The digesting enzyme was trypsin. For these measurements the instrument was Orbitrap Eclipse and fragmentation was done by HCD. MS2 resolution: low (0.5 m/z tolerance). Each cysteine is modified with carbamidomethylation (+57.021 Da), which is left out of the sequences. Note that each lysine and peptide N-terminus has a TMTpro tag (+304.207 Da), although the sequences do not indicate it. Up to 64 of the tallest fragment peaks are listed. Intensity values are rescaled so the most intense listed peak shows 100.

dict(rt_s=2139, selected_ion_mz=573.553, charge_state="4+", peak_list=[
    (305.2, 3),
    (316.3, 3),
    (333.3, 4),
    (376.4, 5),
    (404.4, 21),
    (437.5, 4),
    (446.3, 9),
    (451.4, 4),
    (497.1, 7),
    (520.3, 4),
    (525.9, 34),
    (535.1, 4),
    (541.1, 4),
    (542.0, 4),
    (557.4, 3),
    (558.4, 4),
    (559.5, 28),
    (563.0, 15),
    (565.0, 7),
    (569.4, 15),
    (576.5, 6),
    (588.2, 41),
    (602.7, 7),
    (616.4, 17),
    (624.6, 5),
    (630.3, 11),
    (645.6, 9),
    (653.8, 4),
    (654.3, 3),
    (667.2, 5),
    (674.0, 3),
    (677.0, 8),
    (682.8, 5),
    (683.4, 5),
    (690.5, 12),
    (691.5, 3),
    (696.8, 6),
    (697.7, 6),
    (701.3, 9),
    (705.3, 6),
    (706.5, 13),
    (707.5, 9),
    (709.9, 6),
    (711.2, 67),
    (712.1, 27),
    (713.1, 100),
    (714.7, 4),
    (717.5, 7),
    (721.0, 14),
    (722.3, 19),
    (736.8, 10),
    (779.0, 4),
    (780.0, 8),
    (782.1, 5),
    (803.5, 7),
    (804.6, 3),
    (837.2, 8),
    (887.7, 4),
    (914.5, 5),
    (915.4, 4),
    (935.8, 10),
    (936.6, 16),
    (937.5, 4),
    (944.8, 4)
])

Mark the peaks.
333.3 y3 +SAR; 446.3 y4 +L; 690.5 y6 +DE; 803.5 y7 +I; 588.2 y10(2+) +SQR; 645.6 y11(2+) +D; 525.9 y13(3+) +RE; 630.3 y16(3+) +PTD; 404.4 b1 +V; 717.5 b4 +PTD; 559.5 b7(2+) +RED; 616.4 b13(3+); 706.5 b16(3+) +LSA; 557.4 y5-H2O; 376.4 a1; 569.4 precursor-H2O(4+); 691.5 y6 M+1; 804.6 y7 M+1

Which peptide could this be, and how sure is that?
VPTDREDSQRIDELSAR [99%]

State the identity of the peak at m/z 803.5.
Ion y7 is the peak at m/z 803.5: the last 7 residues (IDELSAR), charge 1+.